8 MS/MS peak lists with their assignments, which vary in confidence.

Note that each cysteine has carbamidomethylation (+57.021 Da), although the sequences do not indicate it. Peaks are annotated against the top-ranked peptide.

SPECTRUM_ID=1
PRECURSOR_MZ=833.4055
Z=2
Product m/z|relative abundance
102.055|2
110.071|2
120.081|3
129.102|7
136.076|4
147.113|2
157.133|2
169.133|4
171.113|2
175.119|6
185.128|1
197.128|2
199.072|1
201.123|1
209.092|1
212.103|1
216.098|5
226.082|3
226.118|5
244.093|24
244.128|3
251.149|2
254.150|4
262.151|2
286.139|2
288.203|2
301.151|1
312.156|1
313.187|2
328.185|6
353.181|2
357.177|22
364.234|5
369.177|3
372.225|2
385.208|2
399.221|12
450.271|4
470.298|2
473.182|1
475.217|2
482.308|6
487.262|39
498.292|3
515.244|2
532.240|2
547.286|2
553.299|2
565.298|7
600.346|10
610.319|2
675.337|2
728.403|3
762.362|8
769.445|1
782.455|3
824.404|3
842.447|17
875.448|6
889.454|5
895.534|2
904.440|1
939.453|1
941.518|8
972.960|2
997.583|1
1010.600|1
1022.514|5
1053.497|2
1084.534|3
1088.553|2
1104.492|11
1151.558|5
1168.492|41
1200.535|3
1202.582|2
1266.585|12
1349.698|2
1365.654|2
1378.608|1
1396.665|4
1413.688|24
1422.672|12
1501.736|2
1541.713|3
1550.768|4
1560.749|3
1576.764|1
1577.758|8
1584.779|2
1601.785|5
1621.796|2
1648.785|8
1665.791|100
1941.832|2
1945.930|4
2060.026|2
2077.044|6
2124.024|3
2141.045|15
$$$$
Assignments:
175.119: y1 +R
288.203: y2 +I
675.337: y5 +EEE
762.362: y6 +S
875.448: y7 +L
1022.514: y8 +F
1151.558: y9 +E
1266.585: y10 +D
1365.654: y11 +V
1422.672: y12 +G
1550.768: y13 +K
244.128: b2 +DK
301.151: b3 +G
515.244: b5 +VD
904.440: b8 +EFL
1378.608: b12
226.118: b2-H2O
824.404: parent-H2O^2+
1665.791: parent
102.055: imm E
120.081: imm F
Proposed sequence: DKGVDEFLSEEEIR
Conf.: high, 90%
Precursor mass error: +4.3 ppm
Neutral mass: 1664.796 Da
Residues the ladder does not order: none

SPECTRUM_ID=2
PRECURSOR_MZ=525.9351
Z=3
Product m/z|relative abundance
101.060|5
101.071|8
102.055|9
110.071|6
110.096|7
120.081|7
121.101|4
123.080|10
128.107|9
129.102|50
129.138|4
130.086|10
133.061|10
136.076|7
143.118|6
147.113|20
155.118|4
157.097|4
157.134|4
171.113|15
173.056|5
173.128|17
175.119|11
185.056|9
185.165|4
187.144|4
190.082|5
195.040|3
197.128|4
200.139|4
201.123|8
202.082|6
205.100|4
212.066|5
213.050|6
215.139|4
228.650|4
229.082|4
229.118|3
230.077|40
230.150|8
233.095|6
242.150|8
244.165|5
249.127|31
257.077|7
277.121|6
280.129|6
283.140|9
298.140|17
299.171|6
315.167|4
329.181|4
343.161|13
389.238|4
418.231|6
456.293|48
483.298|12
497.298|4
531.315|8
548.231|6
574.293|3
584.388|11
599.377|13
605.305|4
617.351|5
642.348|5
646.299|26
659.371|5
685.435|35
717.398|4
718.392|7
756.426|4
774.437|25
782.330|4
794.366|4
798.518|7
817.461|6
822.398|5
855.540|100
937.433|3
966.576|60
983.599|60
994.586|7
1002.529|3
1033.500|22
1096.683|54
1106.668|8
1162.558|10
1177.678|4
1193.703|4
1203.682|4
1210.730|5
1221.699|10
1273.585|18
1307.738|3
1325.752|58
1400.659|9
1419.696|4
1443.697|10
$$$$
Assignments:
147.113: y1 +K
418.231: y4 +EAA
531.315: y5 +I
659.371: y6 +Q
201.123: b2 +TV
329.181: b3 +Q
129.102: y1-H2O
130.086: y1-NH3
200.139: y2-H2O
642.348: y6-NH3
173.128: a2
101.071: imm Q
102.055: imm E
Proposed sequence: TVQIDGSSEQIEAAK
Conf.: high, 90%
Precursor mass error: +3.0 ppm
Neutral mass: 1574.783 Da
Residues the ladder does not order: T1-V2, I4-E9, E12-A14

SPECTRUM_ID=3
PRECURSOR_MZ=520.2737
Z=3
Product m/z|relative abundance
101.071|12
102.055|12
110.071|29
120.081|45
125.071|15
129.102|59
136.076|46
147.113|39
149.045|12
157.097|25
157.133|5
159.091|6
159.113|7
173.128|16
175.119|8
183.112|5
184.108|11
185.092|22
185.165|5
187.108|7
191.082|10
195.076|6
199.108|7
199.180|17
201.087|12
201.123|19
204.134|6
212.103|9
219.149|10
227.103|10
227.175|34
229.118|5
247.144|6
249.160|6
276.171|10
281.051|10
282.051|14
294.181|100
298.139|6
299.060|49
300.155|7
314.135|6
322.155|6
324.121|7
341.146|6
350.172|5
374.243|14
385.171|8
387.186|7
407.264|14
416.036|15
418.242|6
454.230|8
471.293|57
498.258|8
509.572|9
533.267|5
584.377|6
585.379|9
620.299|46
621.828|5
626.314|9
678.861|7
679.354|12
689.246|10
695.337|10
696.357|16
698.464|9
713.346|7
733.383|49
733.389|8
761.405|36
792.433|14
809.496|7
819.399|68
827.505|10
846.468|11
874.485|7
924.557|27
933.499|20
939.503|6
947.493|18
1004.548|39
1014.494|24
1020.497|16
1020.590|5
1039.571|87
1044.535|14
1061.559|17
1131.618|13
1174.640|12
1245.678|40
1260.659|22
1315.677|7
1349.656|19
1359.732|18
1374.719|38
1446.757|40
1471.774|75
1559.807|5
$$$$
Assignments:
147.113: y1 +K
418.242: y3 +RD
533.267: y4 +D
620.299: y5 +S
733.383: y6 +L
846.468: y7 +L
933.499: y8 +S
1061.559: y9 +Q
1174.640: y10 +I
1245.678: y11 +A
1374.719: y12 +E
1471.774: y13 +P
185.092: b2 +SP
314.135: b3 +E
385.171: b4 +A
498.258: b5 +I
626.314: b6 +Q
713.346: b7 +S
129.102: y1-H2O
1044.535: y9-NH3
678.861: y12-H2O^2+
679.354: y12-NH3^2+
695.337: b7-H2O
157.097: a2
298.139: int(PEA)
101.071: imm Q
102.055: imm E
Proposed sequence: SPEAIQSLLSDRDK
Conf.: very high, 99%
Precursor mass error: -0.4 ppm
Neutral mass: 1557.799 Da
Residues the ladder does not order: R12-D13

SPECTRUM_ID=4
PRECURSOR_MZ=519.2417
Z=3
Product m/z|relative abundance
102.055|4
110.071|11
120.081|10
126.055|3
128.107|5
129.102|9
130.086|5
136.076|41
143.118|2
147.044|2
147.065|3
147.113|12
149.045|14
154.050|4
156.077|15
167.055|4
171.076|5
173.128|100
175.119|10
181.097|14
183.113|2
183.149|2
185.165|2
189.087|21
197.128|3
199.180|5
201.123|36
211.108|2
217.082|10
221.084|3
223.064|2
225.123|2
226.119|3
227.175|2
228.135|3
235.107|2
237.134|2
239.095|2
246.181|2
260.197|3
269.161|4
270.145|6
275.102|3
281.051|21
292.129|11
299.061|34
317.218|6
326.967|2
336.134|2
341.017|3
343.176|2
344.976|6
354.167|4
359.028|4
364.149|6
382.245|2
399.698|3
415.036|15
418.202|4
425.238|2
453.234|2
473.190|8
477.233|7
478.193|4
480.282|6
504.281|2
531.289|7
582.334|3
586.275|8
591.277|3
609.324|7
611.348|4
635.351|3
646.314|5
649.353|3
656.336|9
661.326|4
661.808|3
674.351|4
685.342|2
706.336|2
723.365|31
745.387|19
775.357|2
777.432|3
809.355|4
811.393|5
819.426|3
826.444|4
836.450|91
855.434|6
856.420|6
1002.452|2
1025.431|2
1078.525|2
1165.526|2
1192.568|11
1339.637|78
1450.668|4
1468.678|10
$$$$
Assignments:
175.119: y1 +R
418.202: y3 +QD
531.289: y4 +I
646.314: y5 +D
775.357: y6 +E
1078.525: y8 +RF
1192.568: y9 +N
1339.637: y10 +F
1468.678: y11 +E
217.082: b2 +SE
364.149: b3 +F
478.193: b4 +N
1025.431: b8
661.808: y10-NH3^2+
1450.668: y11-H2O
189.087: a2
102.055: imm E
120.081: imm F
Proposed sequence: SEFNRFEDIQDR
Conf.: very high, 99%
Precursor mass error: -1.9 ppm
Neutral mass: 1554.703 Da
Residues the ladder does not order: R5-F6, Q10-D11

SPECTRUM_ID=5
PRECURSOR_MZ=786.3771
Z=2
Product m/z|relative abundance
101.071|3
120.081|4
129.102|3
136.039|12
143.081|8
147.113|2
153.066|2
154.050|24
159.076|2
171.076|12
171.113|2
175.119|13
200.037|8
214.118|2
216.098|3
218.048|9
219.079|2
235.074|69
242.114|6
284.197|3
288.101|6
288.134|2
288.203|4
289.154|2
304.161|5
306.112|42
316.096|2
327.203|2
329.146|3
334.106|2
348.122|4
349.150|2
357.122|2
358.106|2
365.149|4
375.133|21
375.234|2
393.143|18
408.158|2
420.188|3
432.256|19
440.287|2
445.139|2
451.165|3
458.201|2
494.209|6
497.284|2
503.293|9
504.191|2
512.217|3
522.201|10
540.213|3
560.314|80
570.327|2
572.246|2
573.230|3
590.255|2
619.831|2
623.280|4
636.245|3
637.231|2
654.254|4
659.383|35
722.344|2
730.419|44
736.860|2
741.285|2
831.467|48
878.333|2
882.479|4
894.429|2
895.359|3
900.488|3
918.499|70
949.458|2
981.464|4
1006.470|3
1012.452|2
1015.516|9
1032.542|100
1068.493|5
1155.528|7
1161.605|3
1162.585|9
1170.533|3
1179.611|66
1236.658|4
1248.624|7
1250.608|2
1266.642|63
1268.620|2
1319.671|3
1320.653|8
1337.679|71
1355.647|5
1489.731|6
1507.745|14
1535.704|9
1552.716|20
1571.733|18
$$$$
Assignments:
175.119: y1 +R
288.203: y2 +I
375.234: y3 +S
432.256: y4 +G
503.293: y5 +A
560.314: y6 +G
659.383: y7 +V
730.419: y8 +A
831.467: y9 +T
918.499: y10 +S
1032.542: y11 +N
1179.611: y12 +F
1266.642: y13 +S
1337.679: y14 +A
235.074: b2 +SM(+15.99)
306.112: b3 +A
393.143: b4 +S
540.213: b5 +F
654.254: b6 +N
741.285: b7 +S
900.488: y10-H2O
1015.516: y11-NH3
1161.605: y12-H2O
1162.585: y12-NH3
1248.624: y13-H2O
1319.671: y14-H2O
1320.653: y14-NH3
171.076: b2-CH4SO
242.114: b3-CH4SO
288.101: b3-H2O
329.146: b4-CH4SO
375.133: b4-H2O
522.201: b5-H2O
590.255: b6-CH4SO
636.245: b6-H2O
637.231: b6-NH3
895.359: b9-H2O
365.149: a4
512.217: a5
159.076: int(AS)
171.113: int(AV)
216.098: int(AGS)
219.079: int(M(+15.99)A)
349.150: int(SFN)
420.188: int(ASFN)
120.081: imm F
Proposed sequence: SM(+15.99)ASFNSTAVGAGSIR
Conf.: very high, 99%
Precursor mass error: -0.8 ppm
Neutral mass: 1570.740 Da
Residues the ladder does not order: S1-M2

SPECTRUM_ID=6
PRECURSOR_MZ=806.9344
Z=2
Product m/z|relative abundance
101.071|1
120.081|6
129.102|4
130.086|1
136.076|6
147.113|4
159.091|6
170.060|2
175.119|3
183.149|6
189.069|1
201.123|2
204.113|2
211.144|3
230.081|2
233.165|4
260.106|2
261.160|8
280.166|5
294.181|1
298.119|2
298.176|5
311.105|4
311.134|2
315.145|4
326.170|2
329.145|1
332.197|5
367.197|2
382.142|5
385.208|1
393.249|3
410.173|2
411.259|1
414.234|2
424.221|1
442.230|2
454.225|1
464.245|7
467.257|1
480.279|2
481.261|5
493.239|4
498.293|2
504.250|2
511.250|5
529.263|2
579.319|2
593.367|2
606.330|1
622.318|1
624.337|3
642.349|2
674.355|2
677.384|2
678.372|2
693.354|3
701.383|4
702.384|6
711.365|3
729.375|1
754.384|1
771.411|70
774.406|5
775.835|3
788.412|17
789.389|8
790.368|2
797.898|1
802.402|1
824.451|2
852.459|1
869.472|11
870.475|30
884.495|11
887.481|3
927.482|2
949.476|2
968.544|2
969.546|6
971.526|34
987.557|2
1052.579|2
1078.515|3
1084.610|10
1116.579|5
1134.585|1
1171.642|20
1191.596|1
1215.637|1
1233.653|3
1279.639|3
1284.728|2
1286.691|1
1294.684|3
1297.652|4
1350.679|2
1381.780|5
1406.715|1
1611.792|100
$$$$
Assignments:
175.119: y1 +R
504.250: y5
674.355: y7 +AV
771.411: y8 +P
884.495: y9 +I
971.526: y10 +S
1084.610: y11 +L
1171.642: y12 +S
1284.728: y13 +I
1381.780: y14 +P
329.145: b4
442.230: b5 +I
529.263: b6 +S
642.349: b7 +L
729.375: b8 +S
754.384: y8-NH3
311.134: b4-H2O
424.221: b5-H2O
511.250: b6-H2O
624.337: b7-H2O
711.365: b8-H2O
824.451: b9-H2O
414.234: a5
701.383: a8
280.166: int(SPI-H2O)
298.176: int(SPI)
385.208: int(SSPI)
411.259: int(PISL)
498.293: int(PISLS)
Proposed sequence: GSSPISLSIPAVNTGGR
Conf.: very high, 99%
Precursor mass error: -2.3 ppm
Neutral mass: 1611.854 Da
Residues the ladder does not order: G1-S3, A11-V12, N13-G16

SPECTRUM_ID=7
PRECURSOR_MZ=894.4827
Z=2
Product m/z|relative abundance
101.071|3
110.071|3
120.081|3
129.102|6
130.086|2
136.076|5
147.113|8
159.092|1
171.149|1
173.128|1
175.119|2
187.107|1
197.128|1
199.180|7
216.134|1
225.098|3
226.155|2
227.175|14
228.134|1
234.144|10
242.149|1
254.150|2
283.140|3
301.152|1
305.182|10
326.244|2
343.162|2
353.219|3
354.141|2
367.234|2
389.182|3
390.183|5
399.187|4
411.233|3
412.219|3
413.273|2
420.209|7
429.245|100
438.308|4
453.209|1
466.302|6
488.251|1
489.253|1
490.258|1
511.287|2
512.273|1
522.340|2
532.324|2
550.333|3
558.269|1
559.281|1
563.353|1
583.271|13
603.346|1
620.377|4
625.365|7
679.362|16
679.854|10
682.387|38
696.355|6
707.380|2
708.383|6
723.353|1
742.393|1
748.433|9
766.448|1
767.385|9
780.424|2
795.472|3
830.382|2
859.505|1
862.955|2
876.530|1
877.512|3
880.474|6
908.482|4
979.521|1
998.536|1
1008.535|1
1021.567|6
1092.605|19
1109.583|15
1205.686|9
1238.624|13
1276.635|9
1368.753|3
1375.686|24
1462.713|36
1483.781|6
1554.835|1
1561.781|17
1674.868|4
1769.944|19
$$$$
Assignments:
147.113: y1 +K
234.144: y2 +S
305.182: y3 +A
420.209: y4 +D
583.271: y5 +Y
696.355: y6 +I
880.474: y8 +LA
1008.535: y9 +Q
1109.583: y10 +T
1238.624: y11 +E
1375.686: y12 +H
1462.713: y13 +S
1561.781: y14 +V
1674.868: y15 +L
227.175: b2 +LL
326.244: b3 +V
413.273: b4 +S
550.333: b5 +H
780.424: b7 +ET
908.482: b8 +Q
1021.567: b9 +L
511.287: b9^2+
1092.605: b10 +A
1205.686: b11 +I
603.346: b11^2+
1368.753: b12 +Y
1483.781: b13 +D
742.393: b13^2+
129.102: y1-H2O
130.086: y1-NH3
216.134: y2-H2O
723.353: y13-NH3^2+
532.324: b5-H2O
199.180: a2
522.340: a5
187.107: int(VS)
225.098: int(SH)
242.149: int(QL)
354.141: int(SHE)
453.209: int(VSHE)
101.071: imm Q
110.071: imm H
136.076: imm Y
Proposed sequence: LLVSHETQLAIYDASK
Conf.: very high, 99%
Precursor mass error: +2.4 ppm
Neutral mass: 1786.951 Da
Residues the ladder does not order: none

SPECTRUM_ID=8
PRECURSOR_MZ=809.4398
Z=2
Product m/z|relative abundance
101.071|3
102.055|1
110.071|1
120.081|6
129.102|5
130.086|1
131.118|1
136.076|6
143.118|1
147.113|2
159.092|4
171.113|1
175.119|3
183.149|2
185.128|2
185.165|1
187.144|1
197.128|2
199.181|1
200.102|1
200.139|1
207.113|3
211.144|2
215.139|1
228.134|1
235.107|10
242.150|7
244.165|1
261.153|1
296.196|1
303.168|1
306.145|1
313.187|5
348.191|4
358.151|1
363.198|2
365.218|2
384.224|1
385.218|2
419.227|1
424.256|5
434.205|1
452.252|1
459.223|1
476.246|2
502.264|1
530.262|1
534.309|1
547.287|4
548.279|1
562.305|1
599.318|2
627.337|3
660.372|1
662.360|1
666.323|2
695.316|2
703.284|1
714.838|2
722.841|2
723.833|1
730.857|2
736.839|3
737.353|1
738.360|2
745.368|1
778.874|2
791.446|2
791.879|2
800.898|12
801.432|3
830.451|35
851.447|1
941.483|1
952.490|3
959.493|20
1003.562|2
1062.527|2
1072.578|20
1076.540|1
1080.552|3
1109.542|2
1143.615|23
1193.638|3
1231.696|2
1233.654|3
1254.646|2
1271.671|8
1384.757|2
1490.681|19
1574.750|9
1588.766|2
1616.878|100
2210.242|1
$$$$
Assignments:
175.119: y1 +R
1233.654: y10
385.218: b3 +RLD
627.337: b5 +LE
666.323: y11-NH3^2+
101.071: imm Q
102.055: imm E
120.081: imm F
Proposed sequence: RLDLESLIQFNNR
Conf.: low, 40%
Neutral mass: 1616.865 Da

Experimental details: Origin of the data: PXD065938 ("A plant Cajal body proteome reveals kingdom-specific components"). The sample was sourced from Nicotiana benthamiana. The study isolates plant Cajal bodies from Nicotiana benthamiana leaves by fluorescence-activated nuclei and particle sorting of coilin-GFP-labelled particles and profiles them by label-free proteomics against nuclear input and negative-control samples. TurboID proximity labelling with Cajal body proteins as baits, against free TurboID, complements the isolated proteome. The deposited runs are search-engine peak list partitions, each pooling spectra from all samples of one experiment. Digestion: trypsin. Fragment m/z values are singly charged equivalents where a charge could be assigned, and as recorded otherwise.